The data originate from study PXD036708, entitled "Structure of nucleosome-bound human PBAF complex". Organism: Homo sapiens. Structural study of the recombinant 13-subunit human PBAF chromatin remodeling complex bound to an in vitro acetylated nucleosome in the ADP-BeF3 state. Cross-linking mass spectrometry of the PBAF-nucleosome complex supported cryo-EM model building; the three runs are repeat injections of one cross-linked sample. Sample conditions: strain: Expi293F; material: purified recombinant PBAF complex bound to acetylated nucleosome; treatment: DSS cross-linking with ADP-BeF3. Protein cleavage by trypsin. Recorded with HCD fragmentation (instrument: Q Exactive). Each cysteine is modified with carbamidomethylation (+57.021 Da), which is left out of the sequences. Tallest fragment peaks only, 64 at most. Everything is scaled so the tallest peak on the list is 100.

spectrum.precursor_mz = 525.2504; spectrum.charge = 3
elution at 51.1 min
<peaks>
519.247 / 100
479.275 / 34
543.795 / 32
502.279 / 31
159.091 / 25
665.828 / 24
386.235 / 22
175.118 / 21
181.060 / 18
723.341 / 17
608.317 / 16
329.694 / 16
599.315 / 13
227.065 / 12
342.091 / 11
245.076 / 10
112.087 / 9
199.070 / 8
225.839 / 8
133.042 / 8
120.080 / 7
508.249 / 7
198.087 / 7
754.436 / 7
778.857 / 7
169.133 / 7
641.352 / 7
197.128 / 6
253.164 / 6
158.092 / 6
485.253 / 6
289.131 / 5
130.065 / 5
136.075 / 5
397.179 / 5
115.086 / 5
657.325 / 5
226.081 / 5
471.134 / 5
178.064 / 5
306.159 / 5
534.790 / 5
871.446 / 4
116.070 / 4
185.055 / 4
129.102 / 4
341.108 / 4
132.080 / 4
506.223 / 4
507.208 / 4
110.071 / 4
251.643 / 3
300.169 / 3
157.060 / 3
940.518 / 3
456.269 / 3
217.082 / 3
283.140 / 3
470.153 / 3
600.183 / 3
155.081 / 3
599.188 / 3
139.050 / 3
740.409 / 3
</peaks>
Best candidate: QDDEEWLRPVMR [confident, 99%]
Chemical formula: C67H104N20O22S | Monoisotopic mass: 1572.7355 Da | Error: -3.9 ppm | Matched intensity: 76% | Source protein: SWI/SNF complex subunit SMARCC1 (SMARCC1, Q92922) | Location: 213-224 | Peptide ends: one end was not made by the enzyme | Order taken from the database: P9-V10
Assignments: 112.087 imm R-17, 158.092 y1-17, 159.091 imm W, 169.133 PV-28 internal, 175.118 y1, 197.128 PV internal, 217.082 DE-28 internal, 226.081 b2-18, 227.065 b2-17, 245.076 DE internal, 251.643 y4(2+), 289.131 y2-17, 300.169 WL internal, 306.159 y2, 329.694 y5(2+), 341.108 b3-18, 342.091 b3-17, 386.235 y6(2+), 456.269 WLR internal, 470.153 b4-18, 471.134 b4-17, 479.275 y7(2+), 485.253 y4-17, 502.279 y4, 519.247 precursor-18(3+), 534.790 y8-18(2+), 543.795 y8(2+), 599.188 b5-18, 599.315 y9-18(2+), 600.183 b5-17, 608.317 y9(2+), 641.352 y5-17, 665.828 y10(2+), 723.341 y11(2+), 754.436 y6-17, 940.518 y7-17